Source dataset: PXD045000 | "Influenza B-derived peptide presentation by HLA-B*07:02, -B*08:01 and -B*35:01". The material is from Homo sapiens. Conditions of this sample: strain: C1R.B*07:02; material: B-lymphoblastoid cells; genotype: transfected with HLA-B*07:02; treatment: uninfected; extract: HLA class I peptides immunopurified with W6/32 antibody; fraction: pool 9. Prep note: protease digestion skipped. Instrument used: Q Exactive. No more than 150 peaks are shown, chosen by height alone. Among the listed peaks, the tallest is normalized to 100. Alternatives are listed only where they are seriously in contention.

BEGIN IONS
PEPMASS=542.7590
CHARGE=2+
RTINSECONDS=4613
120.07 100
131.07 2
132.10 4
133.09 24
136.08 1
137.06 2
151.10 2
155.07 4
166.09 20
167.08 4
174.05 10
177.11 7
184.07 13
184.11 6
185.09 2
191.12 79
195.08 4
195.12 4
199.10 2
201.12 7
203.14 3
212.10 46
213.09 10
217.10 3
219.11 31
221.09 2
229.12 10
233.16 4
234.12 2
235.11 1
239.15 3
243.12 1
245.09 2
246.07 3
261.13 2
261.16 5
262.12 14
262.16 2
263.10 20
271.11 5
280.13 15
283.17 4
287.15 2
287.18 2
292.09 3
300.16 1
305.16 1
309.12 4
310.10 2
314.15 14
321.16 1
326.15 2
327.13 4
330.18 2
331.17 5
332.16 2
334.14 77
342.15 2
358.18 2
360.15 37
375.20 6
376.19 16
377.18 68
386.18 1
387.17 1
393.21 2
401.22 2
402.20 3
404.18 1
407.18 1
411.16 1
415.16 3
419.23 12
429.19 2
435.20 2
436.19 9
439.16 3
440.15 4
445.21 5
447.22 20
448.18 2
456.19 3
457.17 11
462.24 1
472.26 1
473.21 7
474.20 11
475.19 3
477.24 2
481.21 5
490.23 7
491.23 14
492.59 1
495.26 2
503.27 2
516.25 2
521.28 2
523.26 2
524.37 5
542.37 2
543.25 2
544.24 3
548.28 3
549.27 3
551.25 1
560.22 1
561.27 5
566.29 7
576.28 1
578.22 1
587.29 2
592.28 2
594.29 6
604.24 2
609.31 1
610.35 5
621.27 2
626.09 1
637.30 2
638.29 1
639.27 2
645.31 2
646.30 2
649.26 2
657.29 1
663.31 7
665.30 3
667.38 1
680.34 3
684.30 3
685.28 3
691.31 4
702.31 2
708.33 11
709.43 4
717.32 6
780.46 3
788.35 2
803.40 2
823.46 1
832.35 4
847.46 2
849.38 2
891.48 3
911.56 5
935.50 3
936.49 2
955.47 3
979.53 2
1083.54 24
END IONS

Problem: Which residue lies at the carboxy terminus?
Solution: F, that is, phenylalanine.

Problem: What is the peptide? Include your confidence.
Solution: AFDLFNPNF (almost certain, 99%)

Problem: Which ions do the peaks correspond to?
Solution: 166.09 [y1], 280.13 [y2], 377.18 [y3], 491.23 [y4], 638.29 [y5], 219.11 [b2], 334.14 [b3], 447.22 [b4], 594.29 [b5], 708.33 [b6], 262.12 [y2-H2O], 263.10 [y2-NH3], 360.15 [y3-NH3], 474.20 [y4-NH3], 621.27 [y5-NH3], 849.38 [y7-NH3], 576.28 [b5-H2O], 691.31 [b6-NH3], 191.12 [a2], 419.23 [a4], 566.29 [a5], 680.34 [a6], 184.11 [NP-CO internal], 201.12 [DL-CO internal], 212.10 [NP internal], 229.12 [DL internal], 233.16 [LF-CO internal], 261.16 [LF internal], 326.15 [NPN internal], 375.20 [LFN internal], 376.19 [FDL internal], 472.26 [LFNP internal], 490.23 [DLFN internal], 523.26 [FDLF internal]

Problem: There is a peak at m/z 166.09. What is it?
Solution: The peak at m/z 166.09 belongs to y1, i.e. the last residue (F), charge 1+.